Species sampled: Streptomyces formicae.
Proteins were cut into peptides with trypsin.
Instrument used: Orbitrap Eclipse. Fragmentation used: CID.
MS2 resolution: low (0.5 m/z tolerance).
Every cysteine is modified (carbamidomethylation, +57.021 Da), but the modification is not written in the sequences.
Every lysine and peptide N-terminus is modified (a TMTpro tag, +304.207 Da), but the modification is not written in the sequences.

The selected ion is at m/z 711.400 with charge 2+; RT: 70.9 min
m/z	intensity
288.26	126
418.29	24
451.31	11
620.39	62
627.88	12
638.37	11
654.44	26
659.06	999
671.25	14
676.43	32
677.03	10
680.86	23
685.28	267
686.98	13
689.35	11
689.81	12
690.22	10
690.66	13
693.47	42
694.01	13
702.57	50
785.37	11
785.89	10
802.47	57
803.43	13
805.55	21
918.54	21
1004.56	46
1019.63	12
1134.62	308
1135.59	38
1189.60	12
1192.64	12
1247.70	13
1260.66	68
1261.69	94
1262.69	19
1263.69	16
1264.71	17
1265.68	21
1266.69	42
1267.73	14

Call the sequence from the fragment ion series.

A precursor at m/z 711.400 with charge 2+ means a neutral mass of 1420.785 Da.

Take water plus a proton (19.018) as the start and read the y series from the C-terminus:
y2 288.26: +269.24 = a gap (could be L/I + R, in either order)
y ion 802.47: +514.21 = a stretch of undetermined residues
y ion 1004.56: +202.09 = a gap (could be A + M, or D + S, or T + T, in either order)
MH+ - last y ion: 417.23 = L/I with the terminal +304.21

b ions in order from the N-terminus, measured from a proton (1.007):
b1 418.29: +417.28 = L/I with the terminal +304.21
b3 620.39: +202.10 = a gap (could be A + M, or D + S, or T + T, in either order)
b5 805.55: +185.16 = a gap (could be A + N, or G + Q, in either order)
b6 918.54: +112.99 = L/I
b7 1019.63: +101.09 = T
b8 1134.62: +114.99 = D
b9 1247.70: +113.08 = L/I
From the final b ion to the full peptide (MH+, water subtracted): 156.08 = R

Putting the steps together: L[202.10][185.16]LTDLR. This is not a full sequence. Each L may be isoleucine.

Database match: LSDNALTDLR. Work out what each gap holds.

SD accounts for the 202.10 gap (calc. 202.059).
NA accounts for the 185.16 gap (calc. 185.080).
Total: 1420.785 Da calculated, 1420.785 Da from the precursor.

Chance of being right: 99%
Identified fragments:
288.26,y2
418.29,b1
620.39,b3
702.57,parent-H2O 2+
802.47,y7
803.43,y7 13C
805.55,b5
918.54,b6
1004.56,y9
1019.63,b7
1134.62,b8
1135.59,b8 13C
1247.70,b9